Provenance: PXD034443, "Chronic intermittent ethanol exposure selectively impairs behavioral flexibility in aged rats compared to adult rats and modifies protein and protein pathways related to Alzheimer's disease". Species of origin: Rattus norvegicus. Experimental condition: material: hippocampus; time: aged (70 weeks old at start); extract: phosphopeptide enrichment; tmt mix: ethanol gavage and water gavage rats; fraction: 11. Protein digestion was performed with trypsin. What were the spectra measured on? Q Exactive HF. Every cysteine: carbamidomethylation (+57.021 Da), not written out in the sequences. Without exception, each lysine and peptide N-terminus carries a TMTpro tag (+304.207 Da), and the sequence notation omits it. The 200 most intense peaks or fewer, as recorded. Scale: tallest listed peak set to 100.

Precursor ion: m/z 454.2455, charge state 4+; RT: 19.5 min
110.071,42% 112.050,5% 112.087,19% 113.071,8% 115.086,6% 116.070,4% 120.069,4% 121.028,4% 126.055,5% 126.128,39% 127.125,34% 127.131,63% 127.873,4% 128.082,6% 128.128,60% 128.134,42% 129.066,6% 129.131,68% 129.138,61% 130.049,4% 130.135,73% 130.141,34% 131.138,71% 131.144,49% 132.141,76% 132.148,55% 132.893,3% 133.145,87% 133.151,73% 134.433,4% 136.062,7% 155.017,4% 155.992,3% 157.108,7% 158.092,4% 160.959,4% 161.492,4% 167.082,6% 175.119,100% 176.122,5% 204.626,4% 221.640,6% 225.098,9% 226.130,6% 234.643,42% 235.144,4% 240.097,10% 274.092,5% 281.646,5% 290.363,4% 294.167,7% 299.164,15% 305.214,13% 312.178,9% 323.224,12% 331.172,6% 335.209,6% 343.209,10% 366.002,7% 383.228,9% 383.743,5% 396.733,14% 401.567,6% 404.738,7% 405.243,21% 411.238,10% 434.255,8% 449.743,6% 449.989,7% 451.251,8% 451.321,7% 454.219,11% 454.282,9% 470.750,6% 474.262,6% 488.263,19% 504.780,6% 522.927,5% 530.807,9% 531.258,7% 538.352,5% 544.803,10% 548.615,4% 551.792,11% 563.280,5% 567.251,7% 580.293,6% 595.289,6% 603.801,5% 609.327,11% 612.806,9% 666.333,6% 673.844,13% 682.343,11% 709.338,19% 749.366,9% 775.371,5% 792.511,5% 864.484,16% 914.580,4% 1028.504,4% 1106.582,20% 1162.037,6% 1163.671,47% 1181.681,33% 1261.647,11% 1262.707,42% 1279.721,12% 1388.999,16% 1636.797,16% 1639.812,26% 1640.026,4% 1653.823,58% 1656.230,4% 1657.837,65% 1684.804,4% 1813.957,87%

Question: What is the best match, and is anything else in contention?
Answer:
1) EREQQIEEHRR (very strong, 99%)

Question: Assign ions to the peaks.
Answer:
110.071: imm. H
112.087: imm. R-17
126.128: reporter
127.125: reporter
127.131: reporter
128.128: reporter
128.134: reporter
129.131: reporter
129.138: reporter
130.135: reporter
130.141: reporter
131.138: reporter
131.144: reporter
132.141: reporter
132.148: reporter
133.145: reporter
133.151: reporter
157.108: y1-18
158.092: y1-17
175.119: y1
176.122: y1 isotope
226.130: y3-17^2
234.643: y3^2
235.144: y3^2 isotope
299.164: y4^2
305.214: cleaved tag
434.255: b1
449.743: p-18^4
449.989: p-17^4
451.251: y3-17
488.263: b5^2
544.803: b6^2
580.293: y4-17
603.801: y9-18^2
609.327: b7^2
612.806: y9^2
673.844: b8^2
682.343: y10-17^2
709.338: y5-17
1813.957: p

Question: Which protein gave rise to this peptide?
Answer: Drebrin (Dbn1, Q07266), residues 227 to 237.

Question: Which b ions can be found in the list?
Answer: b1, b5, b6, b7 and b8.